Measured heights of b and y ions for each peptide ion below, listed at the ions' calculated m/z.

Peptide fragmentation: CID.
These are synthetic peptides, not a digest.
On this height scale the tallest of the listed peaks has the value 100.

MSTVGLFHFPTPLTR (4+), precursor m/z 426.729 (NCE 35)
<pre>
175.119	2% (y(1))
195.129	1% (y(3)^2+)
219.080	4% (b(2))
243.655	58% (y(4)^2+)
276.167	6% (y(2))
294.179	1% (y(5)^2+)
320.127	1% (b(3))
323.515	1% (y(8)^3+)
342.706	1% (y(6)^2+)
372.538	1% (y(9)^3+)
389.251	11% (y(3))
410.233	13% (y(10)^3+)
416.240	100% (y(7)^2+)
437.218	1% (b(8)^2+)
462.263	1% (y(12)^3+)
476.217	4% (b(5))
484.769	1% (y(8)^2+)
486.303	63% (y(4))
495.945	5% (y(13)^3+)
510.752	7% (b(9)^2+)
524.956	6% (y(14)^3+)
558.303	5% (y(9)^2+)
559.279	11% (b(10)^2+)
587.351	1% (y(5))
589.301	3% (b(6))
609.802	98% (b(11)^2+)
614.846	1% (y(10)^2+)
643.356	3% (y(11)^2+)
658.329	1% (b(12)^2+)
684.404	8% (y(6))
692.890	1% (y(12)^2+)
714.871	1% (b(13)^2+)
736.370	1% (b(7))
743.414	1% (y(13)^2+)
873.429	1% (b(8))
1020.497	1% (b(9))
</pre>

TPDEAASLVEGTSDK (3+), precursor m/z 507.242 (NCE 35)
<pre>
147.113	1% (y(1))
175.090	1% (y(3)^2+)
199.108	1% (b(2))
225.613	1% (y(4)^2+)
254.124	1% (y(5)^2+)
262.140	2% (y(2))
314.135	1% (b(3))
318.645	3% (y(6)^2+)
349.172	2% (y(3))
368.180	7% (y(7)^2+)
424.722	2% (y(8)^2+)
443.177	100% (b(4))
450.219	5% (y(4))
468.238	3% (y(9)^2+)
507.241	1% (y(5))
514.214	1% (b(5))
539.275	1% (y(11)^2+)
585.251	5% (b(6))
636.284	32% (y(6))
672.284	10% (b(7))
709.836	1% (y(14)^2+)
735.352	8% (y(7))
785.368	53% (b(8))
848.436	1% (y(8))
884.436	13% (b(9))
935.468	1% (y(9))
1013.479	1% (b(10))
1171.548	1% (b(12))
</pre>

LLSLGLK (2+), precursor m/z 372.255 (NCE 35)
<pre>
215.655	1% (y(4)^2+)
227.175	59% (b(2))
259.171	1% (y(5)^2+)
260.197	1% (y(2))
314.207	3% (b(3))
315.713	1% (y(6)^2+)
317.218	6% (y(3))
427.292	1% (b(4))
430.302	5% (y(4))
484.313	1% (b(5))
517.334	100% (y(5))
597.397	1% (b(6))
630.419	21% (y(6))
</pre>

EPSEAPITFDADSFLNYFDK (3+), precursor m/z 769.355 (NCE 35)
<pre>
227.103	1% (b(2))
262.140	9% (y(2))
286.639	1% (y(4)^2+)
314.135	3% (b(3))
343.661	2% (y(5)^2+)
400.203	2% (y(6)^2+)
409.208	28% (y(3))
443.177	7% (b(4))
514.214	25% (b(5))
517.253	10% (y(8)^2+)
572.271	42% (y(4))
610.285	9% (y(10)^2+)
611.267	4% (b(6))
686.314	100% (y(5))
724.351	69% (b(7))
741.333	59% (y(12)^2+)
791.857	9% (y(13)^2+)
799.398	85% (y(6))
825.399	34% (b(8))
848.399	10% (y(14)^2+)
896.925	90% (y(15)^2+)
932.444	37% (y(16)^2+)
946.467	35% (y(7))
972.467	16% (b(9))
996.965	11% (y(17)^2+)
1033.499	32% (y(8))
1040.481	17% (y(18)^2+)
1087.494	20% (b(10))
1089.007	12% (y(19)^2+)
1148.526	25% (y(9))
1158.531	10% (b(11))
1219.563	7% (y(10))
1273.558	9% (b(12))
1334.590	4% (y(11))
1360.590	7% (b(13))
1481.658	1% (y(12))
1507.659	7% (b(14))
1582.706	1% (y(13))
1620.743	2% (b(15))
1734.786	2% (b(16))
1897.849	1% (b(17))
</pre>

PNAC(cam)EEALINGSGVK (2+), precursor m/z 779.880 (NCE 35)
<pre>
246.181	6% (y(2))
283.140	20% (b(3))
303.203	11% (y(3))
390.235	13% (y(4))
394.237	8% (y(8)^2+)
443.171	68% (b(4))
447.256	46% (y(5))
494.277	5% (y(10)^2+)
558.798	27% (y(11)^2+)
561.299	92% (y(6))
572.213	24% (b(5))
638.814	24% (y(12)^2+)
674.332	96% (y(13)^2+)
674.383	96% (y(7))
701.256	39% (b(6))
731.354	28% (y(14)^2+)
772.293	100% (b(7))
787.467	41% (y(8))
858.504	65% (y(9))
885.377	46% (b(8))
987.547	59% (y(10))
998.461	34% (b(9))
1112.504	14% (b(10))
1116.589	54% (y(11))
1169.526	8% (b(11))
1256.558	6% (b(12))
1276.620	46% (y(12))
1313.579	7% (b(13))
1347.657	60% (y(13))
1412.647	17% (b(14))
1461.700	12% (y(14))
</pre>

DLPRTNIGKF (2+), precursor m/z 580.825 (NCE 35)
<pre>
166.086	1% (y(1))
229.118	7% (b(2))
292.164	1% (b(5)^2+)
294.181	10% (y(2))
326.171	1% (b(3))
340.192	1% (y(6)^2+)
349.185	1% (b(6)^2+)
351.203	14% (y(3))
434.238	2% (b(8)^2+)
464.287	4% (y(4))
466.769	100% (y(8)^2+)
482.272	6% (b(4))
498.285	7% (b(9)^2+)
578.330	1% (y(5))
583.320	3% (b(5))
679.377	5% (y(6))
697.363	15% (b(6))
810.447	70% (b(7))
835.478	4% (y(7))
867.468	84% (b(8))
932.531	31% (y(8))
995.563	16% (b(9))
1045.615	1% (y(9))
</pre>

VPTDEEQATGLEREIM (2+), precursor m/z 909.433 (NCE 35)
<pre>
263.142	1% (y(2))
298.176	1% (b(3))
392.185	2% (y(3))
413.203	8% (b(4))
510.263	1% (y(9)^2+)
542.246	7% (b(5))
548.286	14% (y(4))
574.292	1% (y(10)^2+)
671.288	9% (b(6))
677.329	17% (y(5))
703.335	3% (y(12)^2+)
713.844	5% (b(13)^2+)
778.365	72% (b(14)^2+)
790.413	8% (y(6))
799.347	14% (b(7))
811.372	6% (y(14)^2+)
834.907	100% (b(15)^2+)
847.434	41% (y(7))
859.899	52% (y(15)^2+)
870.384	17% (b(8))
948.482	36% (y(8))
971.432	5% (b(9))
1019.519	29% (y(9))
1028.453	4% (b(10))
1141.537	7% (b(11))
1147.578	15% (y(10))
1270.580	7% (b(12))
1276.620	12% (y(11))
1405.663	12% (y(12))
1426.681	5% (b(13))
1520.690	5% (y(13))
1555.724	8% (b(14))
1621.737	7% (y(14))
1668.807	1% (b(15))
1718.790	1% (y(15))
</pre>

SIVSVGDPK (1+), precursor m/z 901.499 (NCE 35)
<pre>
300.192	7% (b(3))
359.193	30% (y(3))
387.224	10% (b(4))
416.214	7% (y(4))
486.292	15% (b(5))
515.282	6% (y(5))
543.314	4% (b(6))
602.314	18% (y(6))
658.341	100% (b(7))
701.383	8% (y(7))
755.393	1% (b(8))
814.467	1% (y(8))
</pre>

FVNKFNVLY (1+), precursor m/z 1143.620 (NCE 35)
<pre>
361.187	3% (b(3))
394.234	1% (y(3))
489.282	8% (b(4))
508.277	1% (y(4))
636.350	17% (b(5))
655.345	1% (y(5))
750.393	10% (b(6))
783.440	5% (y(6))
849.462	71% (b(7))
897.483	9% (y(7))
962.546	100% (b(8))
996.551	1% (y(8))
</pre>

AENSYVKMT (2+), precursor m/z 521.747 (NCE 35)
<pre>
201.087	21% (b(2))
251.106	19% (y(2))
315.130	6% (b(3))
321.170	1% (y(5)^2+)
379.201	46% (y(3))
396.698	5% (b(7)^2+)
402.162	13% (b(4))
421.707	17% (y(7)^2+)
462.218	100% (b(8)^2+)
478.269	48% (y(4))
486.229	6% (y(8)^2+)
565.225	15% (b(5))
641.333	24% (y(5))
664.294	32% (b(6))
728.365	17% (y(6))
792.389	21% (b(7))
842.408	49% (y(7))
923.429	66% (b(8))
971.450	1% (y(8))
</pre>

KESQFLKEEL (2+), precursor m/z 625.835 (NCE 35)
<pre>
258.145	15% (b(2))
261.145	5% (y(2))
316.187	1% (y(5)^2+)
345.177	7% (b(3))
367.198	1% (b(6)^2+)
390.187	8% (y(3))
431.245	2% (b(7)^2+)
473.235	10% (b(4))
495.766	34% (b(8)^2+)
497.266	1% (y(8)^2+)
518.282	71% (y(4))
560.288	100% (b(9)^2+)
620.304	1% (b(5))
631.366	15% (y(5))
733.388	97% (b(6))
778.435	25% (y(6))
861.483	76% (b(7))
906.493	5% (y(7))
990.525	30% (b(8))
993.525	51% (y(8))
1119.568	4% (b(9))
1122.568	39% (y(9))
</pre>

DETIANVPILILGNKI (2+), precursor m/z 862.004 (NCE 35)
<pre>
245.077	1% (b(2))
260.197	1% (y(2))
346.124	4% (b(3))
374.240	1% (y(3))
431.261	12% (y(4))
442.302	2% (y(8)^2+)
459.209	3% (b(4))
530.246	5% (b(5))
540.363	1% (y(10)^2+)
544.345	35% (y(5))
597.384	1% (y(11)^2+)
632.903	1% (y(12)^2+)
644.289	4% (b(6))
657.429	11% (y(6))
689.445	4% (y(13)^2+)
739.969	9% (y(14)^2+)
743.357	38% (b(7))
770.513	15% (y(7))
796.456	2% (b(15)^2+)
804.490	3% (y(15)^2+)
840.410	3% (b(8))
883.598	1% (y(8))
953.494	5% (b(9))
980.650	100% (y(9))
1066.578	5% (b(10))
1079.719	15% (y(10))
1179.662	18% (b(11))
1193.762	20% (y(11))
1264.799	27% (y(12))
1292.746	7% (b(12))
1349.767	1% (b(13))
1377.883	2% (y(13))
1463.810	1% (b(14))
1478.930	1% (y(14))
1607.973	1% (y(15))
</pre>